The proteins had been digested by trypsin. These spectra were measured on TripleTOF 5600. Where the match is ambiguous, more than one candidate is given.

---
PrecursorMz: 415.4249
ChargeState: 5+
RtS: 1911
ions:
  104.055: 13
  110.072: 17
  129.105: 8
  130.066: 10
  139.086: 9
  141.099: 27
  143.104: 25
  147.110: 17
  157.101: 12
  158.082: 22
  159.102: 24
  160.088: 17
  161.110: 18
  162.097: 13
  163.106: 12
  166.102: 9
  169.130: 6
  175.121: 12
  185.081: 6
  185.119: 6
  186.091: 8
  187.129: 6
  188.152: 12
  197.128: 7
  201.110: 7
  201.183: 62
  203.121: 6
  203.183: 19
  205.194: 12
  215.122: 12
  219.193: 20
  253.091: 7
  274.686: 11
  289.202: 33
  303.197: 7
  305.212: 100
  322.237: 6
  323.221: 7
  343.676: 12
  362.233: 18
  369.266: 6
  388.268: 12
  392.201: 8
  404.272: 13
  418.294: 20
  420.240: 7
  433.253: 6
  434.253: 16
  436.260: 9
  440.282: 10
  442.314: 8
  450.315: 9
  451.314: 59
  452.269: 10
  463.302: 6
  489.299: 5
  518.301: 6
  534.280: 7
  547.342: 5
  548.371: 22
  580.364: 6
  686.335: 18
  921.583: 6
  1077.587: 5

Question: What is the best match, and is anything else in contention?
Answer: (+304.21)-EHDPVGQMVNNPK(+304.21) (0.99)

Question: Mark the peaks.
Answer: y(1) at 451.314, y(2) at 548.371, y(2)(2+) at 274.686, b(1) at 434.253, b(3) at 686.335, b(3)(2+) at 343.676, b(4)(2+) at 392.201, b(7)(2+) at 534.280, immonium M at 104.055, immonium H at 110.072, whole tag at 305.212